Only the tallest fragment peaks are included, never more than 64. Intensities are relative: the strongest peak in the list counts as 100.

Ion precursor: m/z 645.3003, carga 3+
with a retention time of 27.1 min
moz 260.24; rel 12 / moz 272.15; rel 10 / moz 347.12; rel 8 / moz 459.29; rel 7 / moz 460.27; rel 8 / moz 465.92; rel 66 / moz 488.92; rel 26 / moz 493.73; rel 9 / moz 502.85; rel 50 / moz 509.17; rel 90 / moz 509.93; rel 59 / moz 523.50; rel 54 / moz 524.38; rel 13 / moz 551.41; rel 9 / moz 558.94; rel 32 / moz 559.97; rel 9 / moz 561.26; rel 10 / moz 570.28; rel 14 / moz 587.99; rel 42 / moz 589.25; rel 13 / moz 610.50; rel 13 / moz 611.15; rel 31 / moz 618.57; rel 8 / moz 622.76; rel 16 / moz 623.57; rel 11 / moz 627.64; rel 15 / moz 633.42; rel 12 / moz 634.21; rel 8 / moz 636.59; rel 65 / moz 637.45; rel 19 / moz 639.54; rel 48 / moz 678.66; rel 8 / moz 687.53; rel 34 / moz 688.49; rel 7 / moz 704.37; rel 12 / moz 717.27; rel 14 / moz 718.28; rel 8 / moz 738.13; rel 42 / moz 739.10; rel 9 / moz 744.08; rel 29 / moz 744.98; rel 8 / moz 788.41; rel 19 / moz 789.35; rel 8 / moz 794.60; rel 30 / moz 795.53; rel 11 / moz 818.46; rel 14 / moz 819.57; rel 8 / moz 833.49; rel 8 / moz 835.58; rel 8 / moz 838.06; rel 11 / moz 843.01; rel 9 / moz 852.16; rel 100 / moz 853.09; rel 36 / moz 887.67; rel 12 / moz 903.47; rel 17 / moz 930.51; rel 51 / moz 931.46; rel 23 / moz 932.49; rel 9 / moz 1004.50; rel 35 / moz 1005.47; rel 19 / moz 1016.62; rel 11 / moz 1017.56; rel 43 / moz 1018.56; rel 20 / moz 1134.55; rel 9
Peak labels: 260.24 (y2) | 460.27 (y4) | 589.25 (y5) | 704.37 (y6) | 833.49 (y7) | 930.51 (y8) | 465.92 (y8++) | 558.94 (y9++) | 622.76 (y10++) | 687.53 (y11++) | 744.08 (y12++) | 794.60 (y13++) | 852.16 (y14++) | 887.67 (y15++) | 347.12 (b3) | 561.26 (b5) | 818.46 (b7) | 1004.50 (b8) | 502.85 (b8++) | 551.41 (b9++) | 738.13 (b12++) | 838.06 (b14++) | 843.01 (y14-H2O++) | 493.73 (b8-H2O++) | 639.54 (prec-H2O+++) | 819.57 (b7 iso1) | 931.46 (y8 iso1) | 1005.47 (b8 iso1)
Possible peptides: {"C(cam)ADTLEKWPEDEAELK": "99%"}
Elemental formula: C83H128N20O31S | Monoisotopic mass: 1932.8775 Da | Error: +0.8 ppm | Matched intensity: 49% | Backbone bonds with an ion: 13 of 15 | Measured neutral mass: 1932.879 Da

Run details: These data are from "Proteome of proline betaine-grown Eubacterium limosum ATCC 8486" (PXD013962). The specimen is from Eubacterium limosum. Recorded for this sample: strain: ATCC 8486; material: cells; medium: defined medium with 50 mM proline betaine; treatment: growth substrate proline betaine. Cleavage enzyme: trypsin. Acquisition was done on Orbitrap Fusion. Fragment m/z values are accurate only to about 0.5.